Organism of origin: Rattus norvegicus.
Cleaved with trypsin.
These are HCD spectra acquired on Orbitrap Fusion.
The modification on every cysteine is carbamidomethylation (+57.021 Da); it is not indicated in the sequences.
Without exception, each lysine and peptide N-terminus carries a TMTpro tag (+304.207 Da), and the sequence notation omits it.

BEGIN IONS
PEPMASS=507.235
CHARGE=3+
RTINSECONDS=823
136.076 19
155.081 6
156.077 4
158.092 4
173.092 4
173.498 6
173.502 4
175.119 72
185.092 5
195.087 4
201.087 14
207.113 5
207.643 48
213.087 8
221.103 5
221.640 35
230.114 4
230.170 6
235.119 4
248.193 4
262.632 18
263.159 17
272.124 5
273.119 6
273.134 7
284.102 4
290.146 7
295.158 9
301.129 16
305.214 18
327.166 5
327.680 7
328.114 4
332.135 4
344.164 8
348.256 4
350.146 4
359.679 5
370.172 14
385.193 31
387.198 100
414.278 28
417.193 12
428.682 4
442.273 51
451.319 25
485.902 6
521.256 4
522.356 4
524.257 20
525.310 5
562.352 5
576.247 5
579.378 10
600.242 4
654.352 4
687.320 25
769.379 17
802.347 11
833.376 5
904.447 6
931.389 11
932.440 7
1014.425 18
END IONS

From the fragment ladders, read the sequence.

Neutral mass 1518.683 Da (precursor m/z 507.235, 3+).

y series from the C-terminal end, starting value H2O + H+ (19.018):
y1 175.119: +156.101 = R
y2 290.146: +115.027 = D
y3 387.198: +97.052 = P
y4 524.257: +137.059 = H
y5 687.320: +163.063 = Y
y6 802.347: +115.027 = D
y7 931.389: +129.042 = E
Mass difference, last y ion to MH+: 588.30 = a gap consistent with H + M(+15.99), after taking off the terminal +304.21

b ladder from the N-terminus, baseline proton = 1.007:
b1 442.273: +441.266 = H with the terminal +304.21
b? 833.376: +391.103 = a gap (residues unknown)

Joining the ladders at b 442.273 and y 931.389: 147.04 = M(+15.99)

The assignment is HM[Oxidation]EDYHPDR, and calculation gives its mass as 1518.685 Da.

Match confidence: confident
Fragment assignments:
175.119,y1
290.146,y2
387.198,y3
524.257,y4
262.632,y4++
687.320,y5
344.164,y5++
802.347,y6
931.389,y7
442.273,b1
221.640,b1++
295.158,b2++
359.679,b3++
833.376,b4
417.193,b4++
158.092,y1-NH3
273.119,y2-NH3
370.172,y3-NH3
1014.425,y8-CH4SO
525.310,b2-CH4SO
654.352,b3-CH4SO
769.379,b4-CH4SO
932.440,b5-CH4SO
414.278,a1
485.902,precursor-CH4SO+++
185.092,PD-CO internal
213.087,PD internal
235.119,HP internal
273.134,YH-CO internal
301.129,YH internal
350.146,HPD internal
136.076,imm. Y
305.214,cleaved tag